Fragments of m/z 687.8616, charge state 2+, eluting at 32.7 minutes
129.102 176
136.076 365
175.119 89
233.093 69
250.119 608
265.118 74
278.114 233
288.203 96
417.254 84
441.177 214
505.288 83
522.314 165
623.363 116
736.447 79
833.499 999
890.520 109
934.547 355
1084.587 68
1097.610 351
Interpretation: NYYTPITPHLR [very high]
Mods: none
Chemical formula: C64H95N17O17
Calculated monoisotopic mass: 1373.7092 Da
Precursor mass error: -0.4 ppm
Cleavages seen: 8 of 10
Taxon: Homo sapiens
Fragment ions: {"136.08": "Imm-Y", "175.12": "y1", "250.12": "a2", "265.12": "int YT", "278.11": "b2", "288.20": "y2", "417.25": "y7++", "441.18": "b3", "505.29": "y4-NH3", "522.31": "y4", "623.36": "y5", "736.45": "y6", "833.50": "y7", "934.55": "y8", "1097.61": "y9"}

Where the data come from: Species: Homo sapiens. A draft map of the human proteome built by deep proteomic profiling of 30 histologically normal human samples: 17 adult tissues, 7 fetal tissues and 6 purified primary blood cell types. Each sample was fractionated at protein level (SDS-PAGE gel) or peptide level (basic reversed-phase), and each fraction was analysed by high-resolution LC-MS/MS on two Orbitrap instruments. Conditions of this sample: clinical group: histologically normal; time: adult; material: natural killer cells; extract: basic reversed-phase peptide fractionation; method: basic reversed-phase fractionation, LTQ Orbitrap Elite; fraction: 03. Frag. method: HCD.